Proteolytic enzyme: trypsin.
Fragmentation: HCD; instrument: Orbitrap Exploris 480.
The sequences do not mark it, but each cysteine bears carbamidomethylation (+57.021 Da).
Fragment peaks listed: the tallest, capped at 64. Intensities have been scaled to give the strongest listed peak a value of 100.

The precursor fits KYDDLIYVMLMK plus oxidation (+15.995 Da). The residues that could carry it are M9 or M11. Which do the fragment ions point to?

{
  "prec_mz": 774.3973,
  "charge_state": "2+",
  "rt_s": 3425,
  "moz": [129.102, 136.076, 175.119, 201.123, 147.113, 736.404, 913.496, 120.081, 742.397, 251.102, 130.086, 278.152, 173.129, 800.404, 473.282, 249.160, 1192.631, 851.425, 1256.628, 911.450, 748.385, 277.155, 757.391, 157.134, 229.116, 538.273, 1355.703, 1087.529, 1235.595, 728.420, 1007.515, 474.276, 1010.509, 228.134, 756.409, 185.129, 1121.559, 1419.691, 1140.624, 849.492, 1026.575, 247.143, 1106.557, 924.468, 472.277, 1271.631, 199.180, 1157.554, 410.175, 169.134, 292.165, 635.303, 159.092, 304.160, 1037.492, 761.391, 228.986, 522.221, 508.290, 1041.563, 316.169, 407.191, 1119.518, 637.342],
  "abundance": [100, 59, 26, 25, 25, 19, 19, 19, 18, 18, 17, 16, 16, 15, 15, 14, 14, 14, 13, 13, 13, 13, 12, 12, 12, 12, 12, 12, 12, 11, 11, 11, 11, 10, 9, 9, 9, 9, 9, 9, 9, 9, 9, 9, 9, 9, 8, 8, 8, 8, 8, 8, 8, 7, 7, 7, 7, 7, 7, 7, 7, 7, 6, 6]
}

Modification at M9 explains y2+ at 278.152 and b9+ at 1157.554; modification at M11 does not. Modified at M9: KYDDLIYVM[+15.9949]LMK.

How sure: confident, 99%
Identified fragments:
y1-H2O+ 129.102
y1-NH3+ 130.086
imm Y 136.076
y1+ 147.113
y2+ 278.152
b2+ 292.165
b3+ 407.191
int(YVM[+15.9949]) 410.175
y4-CH4SO+ 474.276
b4+ 522.221
y4+ 538.273
b5+ 635.303
y5+ 637.342
y6-CH4SO+ 736.404
prec-CH4SO++ 742.397
b6+ 748.385
y6+ 800.404
y7-CH4SO+ 849.492
b7+ 911.450
y7+ 913.496
y8+ 1026.575
b9+ 1157.554
y10-CH4SO+ 1192.631
y10+ 1256.628
y11+ 1419.691